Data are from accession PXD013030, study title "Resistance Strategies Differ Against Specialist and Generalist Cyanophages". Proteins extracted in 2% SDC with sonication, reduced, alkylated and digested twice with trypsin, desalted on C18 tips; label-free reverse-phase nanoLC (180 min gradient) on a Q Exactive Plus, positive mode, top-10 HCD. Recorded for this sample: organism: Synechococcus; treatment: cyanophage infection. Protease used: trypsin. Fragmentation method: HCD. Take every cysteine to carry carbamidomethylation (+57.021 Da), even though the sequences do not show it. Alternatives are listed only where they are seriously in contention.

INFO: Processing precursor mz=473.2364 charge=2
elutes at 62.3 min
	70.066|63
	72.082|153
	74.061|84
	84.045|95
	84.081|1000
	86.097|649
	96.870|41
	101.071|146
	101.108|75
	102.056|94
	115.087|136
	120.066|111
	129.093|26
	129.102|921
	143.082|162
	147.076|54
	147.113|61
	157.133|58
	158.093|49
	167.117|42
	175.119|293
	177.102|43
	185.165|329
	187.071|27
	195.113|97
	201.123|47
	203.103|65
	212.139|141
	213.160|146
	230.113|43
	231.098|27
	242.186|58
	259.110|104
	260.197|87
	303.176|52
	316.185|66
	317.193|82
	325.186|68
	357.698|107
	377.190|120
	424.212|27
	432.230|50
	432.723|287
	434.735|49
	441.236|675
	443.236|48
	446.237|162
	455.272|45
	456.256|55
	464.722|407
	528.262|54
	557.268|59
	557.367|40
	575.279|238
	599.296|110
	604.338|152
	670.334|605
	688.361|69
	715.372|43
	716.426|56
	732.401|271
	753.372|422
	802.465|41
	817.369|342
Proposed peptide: EGALEEAAR (99%)
PTMs: none
Formula: C38H64N12O16
Theoretical neutral mass: 944.4563 Da
Error: +2.0 ppm
What each peak is: 84.045 imm. E-H2O; 86.097 imm. L/I; 102.056 a1+; 158.093 y1-NH3+; 175.119 y1+; 187.071 b2+; 230.113 a3+; 317.193 y3+; 446.237 y4+; 464.722 parent-NH3++; 557.268 y5-H2O+; 575.279 y5+; 688.361 y6+